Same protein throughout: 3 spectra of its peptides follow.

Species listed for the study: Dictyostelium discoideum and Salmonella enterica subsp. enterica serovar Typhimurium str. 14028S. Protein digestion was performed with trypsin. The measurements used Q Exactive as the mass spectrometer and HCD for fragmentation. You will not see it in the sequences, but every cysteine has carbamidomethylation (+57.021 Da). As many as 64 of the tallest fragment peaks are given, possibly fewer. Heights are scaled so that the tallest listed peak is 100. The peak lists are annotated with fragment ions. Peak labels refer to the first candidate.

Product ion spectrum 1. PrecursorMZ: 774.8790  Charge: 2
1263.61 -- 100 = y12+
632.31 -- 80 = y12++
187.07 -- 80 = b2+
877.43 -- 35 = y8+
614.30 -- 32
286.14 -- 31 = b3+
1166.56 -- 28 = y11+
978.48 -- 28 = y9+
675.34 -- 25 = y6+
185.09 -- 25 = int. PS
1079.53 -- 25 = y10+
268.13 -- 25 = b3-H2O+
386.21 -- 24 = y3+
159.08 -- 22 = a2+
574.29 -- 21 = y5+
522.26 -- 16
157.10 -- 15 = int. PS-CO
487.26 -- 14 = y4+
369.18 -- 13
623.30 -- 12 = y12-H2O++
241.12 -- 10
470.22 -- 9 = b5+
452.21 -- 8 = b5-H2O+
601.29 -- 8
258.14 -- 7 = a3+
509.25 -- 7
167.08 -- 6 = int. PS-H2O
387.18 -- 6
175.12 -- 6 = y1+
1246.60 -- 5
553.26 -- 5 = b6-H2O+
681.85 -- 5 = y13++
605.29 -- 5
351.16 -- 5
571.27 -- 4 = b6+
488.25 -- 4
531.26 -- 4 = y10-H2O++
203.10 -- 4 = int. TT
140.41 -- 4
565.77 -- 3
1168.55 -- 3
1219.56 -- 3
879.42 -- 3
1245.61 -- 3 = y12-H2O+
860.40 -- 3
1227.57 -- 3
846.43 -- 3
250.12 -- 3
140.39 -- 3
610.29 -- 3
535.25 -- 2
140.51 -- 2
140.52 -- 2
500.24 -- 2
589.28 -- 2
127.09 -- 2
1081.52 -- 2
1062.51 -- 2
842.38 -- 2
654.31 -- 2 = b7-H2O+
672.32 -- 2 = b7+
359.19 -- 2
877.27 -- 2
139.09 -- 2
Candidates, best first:
1. DAVPSTTTTTSTPNR (very high)

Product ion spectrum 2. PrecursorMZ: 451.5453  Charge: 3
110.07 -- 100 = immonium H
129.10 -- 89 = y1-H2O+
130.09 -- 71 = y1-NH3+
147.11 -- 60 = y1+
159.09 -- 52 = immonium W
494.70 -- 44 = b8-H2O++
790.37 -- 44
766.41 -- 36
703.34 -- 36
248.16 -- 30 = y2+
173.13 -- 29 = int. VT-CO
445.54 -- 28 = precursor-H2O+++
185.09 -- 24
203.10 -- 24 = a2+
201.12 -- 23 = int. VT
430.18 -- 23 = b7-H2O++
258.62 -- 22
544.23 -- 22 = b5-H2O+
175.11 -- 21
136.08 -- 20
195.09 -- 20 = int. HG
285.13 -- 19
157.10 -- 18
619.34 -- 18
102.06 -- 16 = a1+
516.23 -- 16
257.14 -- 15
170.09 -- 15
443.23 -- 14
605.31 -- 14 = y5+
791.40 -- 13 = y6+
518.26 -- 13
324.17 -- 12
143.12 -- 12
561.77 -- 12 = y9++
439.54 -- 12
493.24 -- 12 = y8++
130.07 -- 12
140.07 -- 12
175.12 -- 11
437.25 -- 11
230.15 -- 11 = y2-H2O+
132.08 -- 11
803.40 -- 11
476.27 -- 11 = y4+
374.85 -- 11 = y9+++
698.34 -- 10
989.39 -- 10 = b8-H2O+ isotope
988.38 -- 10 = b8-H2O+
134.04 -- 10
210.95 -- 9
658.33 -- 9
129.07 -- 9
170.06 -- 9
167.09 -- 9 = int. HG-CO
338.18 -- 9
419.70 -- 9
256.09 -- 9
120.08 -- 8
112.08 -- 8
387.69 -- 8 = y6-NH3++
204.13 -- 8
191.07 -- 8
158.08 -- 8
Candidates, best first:
1. ETHGHWEEVTK (very high)

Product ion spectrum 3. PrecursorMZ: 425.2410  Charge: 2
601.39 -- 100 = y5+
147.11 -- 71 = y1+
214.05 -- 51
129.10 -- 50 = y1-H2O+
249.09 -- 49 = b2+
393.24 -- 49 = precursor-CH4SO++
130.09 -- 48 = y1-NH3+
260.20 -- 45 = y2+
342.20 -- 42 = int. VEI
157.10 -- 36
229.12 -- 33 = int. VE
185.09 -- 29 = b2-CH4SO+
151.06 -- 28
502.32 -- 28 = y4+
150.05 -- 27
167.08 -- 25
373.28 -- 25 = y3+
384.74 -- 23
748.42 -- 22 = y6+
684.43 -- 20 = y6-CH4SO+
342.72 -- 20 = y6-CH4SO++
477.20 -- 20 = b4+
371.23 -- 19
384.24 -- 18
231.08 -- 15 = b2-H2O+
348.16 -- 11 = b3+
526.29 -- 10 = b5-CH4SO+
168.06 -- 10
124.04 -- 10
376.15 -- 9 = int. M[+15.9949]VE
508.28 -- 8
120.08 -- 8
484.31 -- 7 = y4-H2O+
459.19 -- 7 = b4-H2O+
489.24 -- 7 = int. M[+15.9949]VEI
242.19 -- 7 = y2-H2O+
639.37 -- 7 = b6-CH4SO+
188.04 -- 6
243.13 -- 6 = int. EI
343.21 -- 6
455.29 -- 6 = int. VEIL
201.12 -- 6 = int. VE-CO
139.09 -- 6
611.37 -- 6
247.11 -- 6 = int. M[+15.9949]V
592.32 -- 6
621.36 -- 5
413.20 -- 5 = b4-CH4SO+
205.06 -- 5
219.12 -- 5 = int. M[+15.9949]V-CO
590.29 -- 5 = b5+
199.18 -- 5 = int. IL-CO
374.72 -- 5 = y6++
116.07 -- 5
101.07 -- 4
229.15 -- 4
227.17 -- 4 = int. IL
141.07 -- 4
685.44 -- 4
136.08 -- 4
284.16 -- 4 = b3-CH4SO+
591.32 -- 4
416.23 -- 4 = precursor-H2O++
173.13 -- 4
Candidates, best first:
1. TM[+15.9949]VEILK (very high)

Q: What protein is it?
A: RNA polymerase II degradation factor 1 (DDB_G0270388, Q55BS4, Dictyostelium discoideum).

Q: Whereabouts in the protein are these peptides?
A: ETHGHWEEVTK (82-92), TMVEILK (237-243), DAVPSTTTTTSTPNR (516-530).

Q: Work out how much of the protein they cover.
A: Coverage: 33 of 966 residues, 3%.